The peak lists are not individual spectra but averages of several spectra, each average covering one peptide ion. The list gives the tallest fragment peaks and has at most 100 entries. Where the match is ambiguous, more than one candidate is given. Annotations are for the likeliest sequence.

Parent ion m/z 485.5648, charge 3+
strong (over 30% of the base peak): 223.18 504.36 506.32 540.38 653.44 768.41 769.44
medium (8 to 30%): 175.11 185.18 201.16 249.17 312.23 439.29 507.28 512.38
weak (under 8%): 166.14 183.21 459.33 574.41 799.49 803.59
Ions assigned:
y4 506.32
y5 +F 653.44
y6 +D 768.41
b4 439.29
b5 +T 540.38
a2 223.18
a5 512.38
y4 iso1 507.28
y6 iso1 769.44
Leading candidate: HLTSTFDFEETK, strong
PTMs: none | Chemical formula: C65H95N15O23 | Calculated monoisotopic mass: 1453.6725 Da | Matched intensity: 68% | Bonds covered: 5 of 11 | Source protein: Probable bifunctional methylthioribulose-1-phosphate dehydratase/enolase-phosphatase E1 (B4G0F3) | Species: Zea mays

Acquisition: Species sampled: Zea mays. Peptide fragmentation: HCD. Fragment tolerance: 0.5 m/z.